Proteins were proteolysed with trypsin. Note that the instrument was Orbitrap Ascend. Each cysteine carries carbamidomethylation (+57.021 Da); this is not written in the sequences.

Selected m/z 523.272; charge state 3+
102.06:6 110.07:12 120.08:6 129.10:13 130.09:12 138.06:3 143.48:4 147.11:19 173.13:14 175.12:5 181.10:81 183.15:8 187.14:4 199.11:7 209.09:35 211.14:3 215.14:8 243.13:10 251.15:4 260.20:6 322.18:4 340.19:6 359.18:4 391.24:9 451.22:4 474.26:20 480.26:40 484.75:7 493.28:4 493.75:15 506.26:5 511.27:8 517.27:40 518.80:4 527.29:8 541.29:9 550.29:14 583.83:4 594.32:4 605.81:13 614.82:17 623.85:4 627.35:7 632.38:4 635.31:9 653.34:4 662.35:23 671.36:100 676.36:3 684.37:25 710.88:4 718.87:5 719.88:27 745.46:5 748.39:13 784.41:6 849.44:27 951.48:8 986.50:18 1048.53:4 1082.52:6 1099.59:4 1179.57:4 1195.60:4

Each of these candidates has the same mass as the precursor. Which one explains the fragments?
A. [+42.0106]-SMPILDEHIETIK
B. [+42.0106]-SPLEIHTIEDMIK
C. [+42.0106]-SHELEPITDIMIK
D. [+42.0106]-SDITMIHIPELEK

B. Matched b and y fragment ions: 3 for A, 15 for B, 4 for C and 3 for D.

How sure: 85%
Peak labels: 102.06: a1; 110.07: imm H; 129.10: y1-H2O; 130.09: y1-NH3; 147.11: y1; 183.15: internal PL-CO; 187.14: internal TI-CO; 199.11: a2; 209.09: b2-H2O; 211.14: internal PL; 215.14: internal TI; 243.13: internal LE; 251.15: internal IH; 260.20: y2; 322.18: b3-H2O; 340.19: b3; 391.24: y3; 451.22: b4-H2O; 480.26: y12+++; 484.75: y8-H2O++; 493.28: internal LEIH; 493.75: y8++; 506.26: y4; 517.27: parent-H2O+++; 541.29: y9-H2O++; 550.29: y9++; 605.81: y10-H2O++; 614.82: y10++; 635.31: y5; 662.35: y11-H2O++; 671.36: y11++; 710.88: y12-H2O++; 719.88: y12++; 748.39: y6; 849.44: y7; 986.50: y8; 1099.59: y9